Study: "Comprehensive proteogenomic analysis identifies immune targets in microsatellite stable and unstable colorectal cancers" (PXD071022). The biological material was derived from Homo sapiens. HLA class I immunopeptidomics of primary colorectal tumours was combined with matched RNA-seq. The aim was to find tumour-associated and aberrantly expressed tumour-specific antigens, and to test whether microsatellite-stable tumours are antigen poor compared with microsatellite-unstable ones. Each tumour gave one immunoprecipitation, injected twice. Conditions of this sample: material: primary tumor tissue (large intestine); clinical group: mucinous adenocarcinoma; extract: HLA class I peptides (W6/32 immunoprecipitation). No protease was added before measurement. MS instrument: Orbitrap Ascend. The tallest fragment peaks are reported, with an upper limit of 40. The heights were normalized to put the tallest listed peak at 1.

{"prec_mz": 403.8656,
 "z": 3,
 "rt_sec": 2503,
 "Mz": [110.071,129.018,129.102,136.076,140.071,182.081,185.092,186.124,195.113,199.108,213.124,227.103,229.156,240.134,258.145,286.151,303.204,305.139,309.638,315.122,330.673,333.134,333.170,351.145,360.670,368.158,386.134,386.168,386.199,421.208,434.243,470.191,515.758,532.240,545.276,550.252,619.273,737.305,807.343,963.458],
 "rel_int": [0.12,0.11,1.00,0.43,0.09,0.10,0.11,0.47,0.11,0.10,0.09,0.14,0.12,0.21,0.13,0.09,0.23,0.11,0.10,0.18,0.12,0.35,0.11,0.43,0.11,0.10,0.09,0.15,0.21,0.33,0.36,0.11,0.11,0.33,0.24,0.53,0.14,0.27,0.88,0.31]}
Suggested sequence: KEYEPEMGKV
Chance of being right: 0.99
Modifications: none | Monoisotopic mass: 1208.5747 Da | Error: +0.2 ppm | Explained intensity: 32% | Bond coverage: 5 of 9 | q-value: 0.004 | Observed mass: 1208.575 Da | Stretches of unproven order: K1-E2, P5-E6, G8-V10
Identified fragments: Y immonium = 136.076; y2-17 = 229.156; b2-18 = 240.134; b2 = 258.145; y3 = 303.204; y6^2 = 330.673; b3 = 421.208; y4 = 434.243; b4-18 = 532.240; y5-18 = 545.276; b4 = 550.252